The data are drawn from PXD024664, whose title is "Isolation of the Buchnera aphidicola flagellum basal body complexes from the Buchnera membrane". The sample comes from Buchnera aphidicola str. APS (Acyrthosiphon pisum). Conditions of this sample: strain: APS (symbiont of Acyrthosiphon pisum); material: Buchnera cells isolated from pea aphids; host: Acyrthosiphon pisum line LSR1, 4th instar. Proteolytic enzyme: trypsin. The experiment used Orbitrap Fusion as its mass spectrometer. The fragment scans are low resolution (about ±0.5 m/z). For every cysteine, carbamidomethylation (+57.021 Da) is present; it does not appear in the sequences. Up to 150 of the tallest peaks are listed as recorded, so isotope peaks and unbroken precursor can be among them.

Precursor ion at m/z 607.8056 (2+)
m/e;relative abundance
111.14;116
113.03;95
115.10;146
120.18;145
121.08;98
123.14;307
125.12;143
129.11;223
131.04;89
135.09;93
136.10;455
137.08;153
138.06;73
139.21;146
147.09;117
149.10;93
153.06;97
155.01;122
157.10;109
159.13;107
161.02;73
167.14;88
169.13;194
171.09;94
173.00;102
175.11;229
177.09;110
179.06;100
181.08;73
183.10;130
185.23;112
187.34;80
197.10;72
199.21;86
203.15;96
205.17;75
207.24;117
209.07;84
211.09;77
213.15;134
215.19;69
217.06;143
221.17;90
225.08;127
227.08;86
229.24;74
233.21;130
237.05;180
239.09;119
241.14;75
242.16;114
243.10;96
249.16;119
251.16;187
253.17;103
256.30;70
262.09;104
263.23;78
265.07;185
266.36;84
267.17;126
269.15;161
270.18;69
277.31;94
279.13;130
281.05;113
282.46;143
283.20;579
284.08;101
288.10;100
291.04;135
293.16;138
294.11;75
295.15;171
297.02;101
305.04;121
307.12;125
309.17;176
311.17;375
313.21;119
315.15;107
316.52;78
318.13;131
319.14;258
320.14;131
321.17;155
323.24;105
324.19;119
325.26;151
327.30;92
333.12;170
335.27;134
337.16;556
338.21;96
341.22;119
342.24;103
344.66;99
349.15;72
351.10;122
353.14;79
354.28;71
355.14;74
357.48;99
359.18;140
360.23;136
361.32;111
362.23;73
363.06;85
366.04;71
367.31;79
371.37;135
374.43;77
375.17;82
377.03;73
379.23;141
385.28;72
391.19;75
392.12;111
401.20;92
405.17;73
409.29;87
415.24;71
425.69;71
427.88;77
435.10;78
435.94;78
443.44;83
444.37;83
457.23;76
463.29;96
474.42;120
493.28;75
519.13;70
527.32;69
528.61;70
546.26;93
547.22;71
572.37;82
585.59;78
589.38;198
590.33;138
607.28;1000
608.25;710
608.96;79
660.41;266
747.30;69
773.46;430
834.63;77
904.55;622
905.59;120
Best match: YFMLWDIAR
Match probability: 99%
Chemical formula: C59H83N13O13S
Monoisotopic mass: 1213.5954 Da
Error: +1.0 ppm
Matched intensity: 17%
Bond coverage: 5 of 8
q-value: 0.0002
Protein match: Diaminopimelate decarboxylase (lysA, P57513)
Location: 240-248
Neutral mass: 1213.597 Da
Residues whose order the peaks leave open: Y1-F2, W5-D6, I7-A8
Peaks accounted for: 120.18 imm. F, 157.10 y(1)-H2O, 159.13 imm. W, 175.11 y(1), 283.20 a(2), 293.16 b(2)-H2O, 311.17 b(2), 341.22 y(3)-H2O, 359.18 y(3), 660.41 y(5), 773.46 y(6), 904.55 y(7), 905.59 y(7) isotope